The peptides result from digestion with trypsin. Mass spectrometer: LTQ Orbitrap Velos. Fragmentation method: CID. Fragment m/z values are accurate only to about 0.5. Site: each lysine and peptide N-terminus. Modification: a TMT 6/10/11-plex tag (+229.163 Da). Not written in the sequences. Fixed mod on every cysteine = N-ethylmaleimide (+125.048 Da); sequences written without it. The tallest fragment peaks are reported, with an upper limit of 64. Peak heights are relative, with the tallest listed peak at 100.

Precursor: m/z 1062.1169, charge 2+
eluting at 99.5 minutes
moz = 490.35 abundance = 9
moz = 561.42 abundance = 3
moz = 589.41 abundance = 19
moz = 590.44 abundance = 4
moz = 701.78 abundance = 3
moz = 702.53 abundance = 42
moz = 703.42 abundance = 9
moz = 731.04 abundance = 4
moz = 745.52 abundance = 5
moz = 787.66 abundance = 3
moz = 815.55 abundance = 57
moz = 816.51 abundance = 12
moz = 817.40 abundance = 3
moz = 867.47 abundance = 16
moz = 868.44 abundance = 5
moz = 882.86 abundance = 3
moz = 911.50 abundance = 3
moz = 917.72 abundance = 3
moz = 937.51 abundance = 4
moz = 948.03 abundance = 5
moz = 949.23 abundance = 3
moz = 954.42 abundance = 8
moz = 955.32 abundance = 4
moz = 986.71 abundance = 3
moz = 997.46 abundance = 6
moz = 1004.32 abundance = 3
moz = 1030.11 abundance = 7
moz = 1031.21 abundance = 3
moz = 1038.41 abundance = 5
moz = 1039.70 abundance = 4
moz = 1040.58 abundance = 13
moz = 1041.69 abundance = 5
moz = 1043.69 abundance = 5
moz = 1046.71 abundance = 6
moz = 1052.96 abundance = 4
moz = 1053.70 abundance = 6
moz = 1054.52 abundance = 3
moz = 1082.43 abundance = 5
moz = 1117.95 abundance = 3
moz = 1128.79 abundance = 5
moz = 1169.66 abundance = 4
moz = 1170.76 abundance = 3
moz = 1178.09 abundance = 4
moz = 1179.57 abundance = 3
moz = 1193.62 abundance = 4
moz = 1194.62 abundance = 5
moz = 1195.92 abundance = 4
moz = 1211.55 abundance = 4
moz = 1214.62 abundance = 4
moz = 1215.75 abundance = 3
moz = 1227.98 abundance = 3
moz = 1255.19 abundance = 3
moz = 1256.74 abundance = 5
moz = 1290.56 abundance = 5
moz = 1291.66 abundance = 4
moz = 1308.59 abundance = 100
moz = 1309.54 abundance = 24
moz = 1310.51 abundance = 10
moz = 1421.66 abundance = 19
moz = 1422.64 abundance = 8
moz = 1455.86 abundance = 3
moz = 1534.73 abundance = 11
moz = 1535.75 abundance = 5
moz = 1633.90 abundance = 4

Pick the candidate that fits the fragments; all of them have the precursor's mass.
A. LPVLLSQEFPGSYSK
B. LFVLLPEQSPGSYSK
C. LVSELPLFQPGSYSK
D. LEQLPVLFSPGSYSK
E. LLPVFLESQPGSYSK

B; LFVLLPEQSPGSYSK.

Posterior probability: 0.99
Annotated peaks: {"b(2)": 490.35, "a(3)": 561.42, "b(3)": 589.41, "b(3) M+1": 590.44, "b(4)": 702.53, "b(4) M+1": 703.42, "a(5)": 787.66, "b(5)": 815.55, "b(5) M+1": 816.51, "y(6)": 867.47, "y(6) M+1": 868.44, "y(7)-NH3": 937.51, "y(7)": 954.42, "y(7) M+1": 955.32, "b(7)": 1041.69, "b(8)": 1169.66, "b(8) M+1": 1170.76, "y(9)-H2O": 1193.62, "y(9)-NH3": 1194.62, "y(9)": 1211.55, "b(9)": 1256.74, "y(10)-H2O": 1290.56, "y(10)": 1308.59, "y(10) M+1": 1309.54, "y(11)": 1421.66, "y(11) M+1": 1422.64, "y(12)": 1534.73, "y(12) M+1": 1535.75, "y(13)": 1633.90}